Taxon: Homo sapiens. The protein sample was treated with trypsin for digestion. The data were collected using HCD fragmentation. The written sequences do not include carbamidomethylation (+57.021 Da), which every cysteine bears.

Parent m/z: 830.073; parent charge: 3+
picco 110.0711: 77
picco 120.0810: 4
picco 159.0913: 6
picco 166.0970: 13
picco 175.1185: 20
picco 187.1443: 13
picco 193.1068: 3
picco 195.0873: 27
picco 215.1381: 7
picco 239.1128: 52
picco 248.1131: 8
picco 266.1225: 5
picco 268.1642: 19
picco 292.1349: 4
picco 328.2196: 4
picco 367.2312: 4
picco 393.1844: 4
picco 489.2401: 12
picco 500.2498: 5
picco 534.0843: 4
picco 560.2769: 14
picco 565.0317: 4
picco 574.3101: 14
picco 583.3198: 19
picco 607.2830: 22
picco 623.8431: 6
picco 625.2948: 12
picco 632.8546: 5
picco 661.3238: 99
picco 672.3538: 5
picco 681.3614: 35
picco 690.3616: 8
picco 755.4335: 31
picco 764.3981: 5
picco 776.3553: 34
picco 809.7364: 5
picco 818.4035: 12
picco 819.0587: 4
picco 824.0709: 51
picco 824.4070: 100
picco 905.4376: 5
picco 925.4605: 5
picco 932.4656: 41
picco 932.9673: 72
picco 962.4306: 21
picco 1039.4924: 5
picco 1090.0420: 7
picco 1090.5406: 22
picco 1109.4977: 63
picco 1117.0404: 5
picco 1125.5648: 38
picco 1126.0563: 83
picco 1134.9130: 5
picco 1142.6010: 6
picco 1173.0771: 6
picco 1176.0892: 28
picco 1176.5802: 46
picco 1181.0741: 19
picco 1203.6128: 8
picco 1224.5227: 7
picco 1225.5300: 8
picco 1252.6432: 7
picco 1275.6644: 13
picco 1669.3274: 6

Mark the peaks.
175.1185 (y_1 +R); 489.2401 (y_4 +GQE); 560.2769 (y_5 +A); 661.3238 (y_6 +T); 776.3553 (y_7 +D); 962.4306 (y_8 +W); 1109.4977 (y_9 +F); 1224.5227 (y_10 +D); 932.4656 (y_16^2); 1090.0420 (y_19^2 +TVD); 1125.5648 (y_20^2 +A); 1176.0892 (y_21^2 +T); 239.1128 (b_2 +HT); 625.2948 (b_6); 583.3198 (b_11^2); 632.8546 (b_12^2 +V); 690.3616 (b_13^2 +D); 1117.0404 (y_20-17^2); 292.1349 (b_3-18); 393.1844 (b_4-18); 607.2830 (b_6-18); 574.3101 (b_11-18^2); 623.8431 (b_12-18^2); 681.3614 (b_13-18^2); 905.4376 (b_16-18^2); 824.0709 (parent-18^3); 824.4070 (parent-17^3); 187.1443 (int TI-28); 215.1381 (int TI); 328.2196 (int TIL); 110.0711 (immonium H); 120.0810 (immonium F); 159.0913 (immonium W); 932.9673 (y_16^2 iso1); 1225.5300 (y_10 iso1)

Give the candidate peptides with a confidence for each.
HTATVDGRTILVDFWDTAGQER
Probability: 99%